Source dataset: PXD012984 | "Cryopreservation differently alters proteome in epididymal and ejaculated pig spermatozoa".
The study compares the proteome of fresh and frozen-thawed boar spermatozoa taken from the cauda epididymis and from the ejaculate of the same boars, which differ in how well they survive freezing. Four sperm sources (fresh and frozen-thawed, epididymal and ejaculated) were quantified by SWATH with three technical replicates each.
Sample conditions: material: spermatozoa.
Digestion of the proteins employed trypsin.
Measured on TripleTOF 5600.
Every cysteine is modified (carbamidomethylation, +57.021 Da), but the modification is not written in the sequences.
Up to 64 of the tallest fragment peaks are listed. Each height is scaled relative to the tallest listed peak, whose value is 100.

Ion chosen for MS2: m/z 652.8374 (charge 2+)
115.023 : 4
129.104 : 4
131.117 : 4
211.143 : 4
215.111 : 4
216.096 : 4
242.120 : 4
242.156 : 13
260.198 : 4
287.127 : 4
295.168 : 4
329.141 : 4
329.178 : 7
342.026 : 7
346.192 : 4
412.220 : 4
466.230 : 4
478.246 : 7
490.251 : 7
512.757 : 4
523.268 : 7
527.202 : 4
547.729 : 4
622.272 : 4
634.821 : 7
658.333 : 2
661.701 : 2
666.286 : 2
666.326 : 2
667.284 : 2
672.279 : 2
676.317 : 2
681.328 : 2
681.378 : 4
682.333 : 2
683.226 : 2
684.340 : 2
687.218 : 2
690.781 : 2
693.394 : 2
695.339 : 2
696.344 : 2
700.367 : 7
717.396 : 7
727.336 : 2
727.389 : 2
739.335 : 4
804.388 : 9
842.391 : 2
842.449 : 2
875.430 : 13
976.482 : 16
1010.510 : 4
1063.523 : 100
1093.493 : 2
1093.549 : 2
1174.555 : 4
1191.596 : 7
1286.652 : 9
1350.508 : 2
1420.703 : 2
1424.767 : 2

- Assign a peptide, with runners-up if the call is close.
  LQSTASQVDDLK
Posterior probability: 0.99
Alternatives: none close

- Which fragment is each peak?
  - internal-QS, 216.096
- y_2, 260.198
- b_3, 329.178
- b_4-H2O, 412.220
- y_4, 490.251
- y_10-H2O^2, 523.268
- y_8, 875.430
- y_9, 976.482
- y_10, 1063.523
- y_11-NH3, 1174.555
- y_11, 1191.596

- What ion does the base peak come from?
  The ion y_10 accounts for m/z 1063.523: the last 10 residues (STASQVDDLK), charge 1+.

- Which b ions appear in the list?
  b3.